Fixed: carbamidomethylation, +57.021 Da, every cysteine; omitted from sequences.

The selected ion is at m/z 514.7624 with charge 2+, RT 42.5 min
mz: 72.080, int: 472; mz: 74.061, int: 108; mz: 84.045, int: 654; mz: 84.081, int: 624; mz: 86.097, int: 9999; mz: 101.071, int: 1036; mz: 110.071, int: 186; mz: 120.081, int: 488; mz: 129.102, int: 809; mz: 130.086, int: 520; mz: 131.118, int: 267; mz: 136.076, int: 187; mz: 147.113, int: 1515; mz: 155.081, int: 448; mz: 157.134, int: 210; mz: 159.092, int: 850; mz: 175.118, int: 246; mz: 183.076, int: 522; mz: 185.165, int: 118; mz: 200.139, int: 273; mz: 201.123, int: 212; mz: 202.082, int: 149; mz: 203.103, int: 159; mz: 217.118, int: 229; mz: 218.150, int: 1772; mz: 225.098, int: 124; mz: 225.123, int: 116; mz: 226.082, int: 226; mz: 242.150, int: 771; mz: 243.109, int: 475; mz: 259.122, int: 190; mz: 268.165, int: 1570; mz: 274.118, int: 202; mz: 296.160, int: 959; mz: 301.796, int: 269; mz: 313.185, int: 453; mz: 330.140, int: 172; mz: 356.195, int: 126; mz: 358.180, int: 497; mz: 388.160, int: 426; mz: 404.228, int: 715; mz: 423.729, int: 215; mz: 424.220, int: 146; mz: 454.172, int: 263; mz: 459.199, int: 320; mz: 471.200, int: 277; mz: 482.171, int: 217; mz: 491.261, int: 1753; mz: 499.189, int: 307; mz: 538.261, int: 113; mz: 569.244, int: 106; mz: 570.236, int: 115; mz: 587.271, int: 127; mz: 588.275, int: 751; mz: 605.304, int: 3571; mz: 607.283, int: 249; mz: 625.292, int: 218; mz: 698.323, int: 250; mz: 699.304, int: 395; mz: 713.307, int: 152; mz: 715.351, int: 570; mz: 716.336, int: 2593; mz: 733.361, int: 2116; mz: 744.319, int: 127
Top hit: [-17.0265]-QAIQNSWAK
Est. probability: 99%
Next best: none found
Modified residues: cyclisation to pyroglutamate on the N-terminus
Elemental formula: C46H69N13O14
Theoretical neutral mass: 1027.5087 Da
Bond coverage: 7 of 8
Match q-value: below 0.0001
Protein: Biotin carboxylase (SMACR_09567, A0A8S8ZG96)
Protein positions: 1538-1546
Species: Sordaria macrospora
Neutral mass: 1027.510 Da
Residues whose order the peaks leave open: Q1-A2
Fragment annotation: 86.097 [imm. L/I] | 605.304 [y5] | 716.336 [y6-NH3] | 733.361 [y6] | 218.150 [y2] | 491.261 [y4] | 268.165 [a3] | 147.113 [y1] | 101.071 [imm. Q] | 296.160 [b3] | 159.092 [imm. W] | 129.102 [y1-H2O] | 242.150 [int. IQ] | 588.275 [y5-NH3] | 404.228 [y3] | 84.045 [a1] | 84.081 [imm. K-NH3] | 715.351 [y6-H2O] | 183.076 [b2] | 130.086 [y1-NH3] | 358.180 [y6-H2O++] | 243.109 [int. QN] | 313.185 [int. AIQ] | 155.081 [a2] | 388.160 [int. NSW] | 459.199 [int. NSWA] | 200.139 [y2-H2O] | 607.283 [b6-H2O] | 625.292 [b6] | 423.729 [y7++] | 201.123 [y2-NH3] | 274.118 [int. SW] | 330.140 [int. QNS] | 202.082 [int. NS] | 424.220 [b4] | 356.195 [int. IQN] | 538.261 [b5]

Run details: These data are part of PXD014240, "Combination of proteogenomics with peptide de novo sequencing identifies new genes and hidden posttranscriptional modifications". Biological source: Sordaria macrospora. Sample details: strain: R19027 (wild type); genotype: wild type; genome: PRJNA391581; material: mycelium; time: 7 days; medium: BMM liquid medium; method: trypsin digestion, pH 8. Proteins were cut into peptides with trypsin.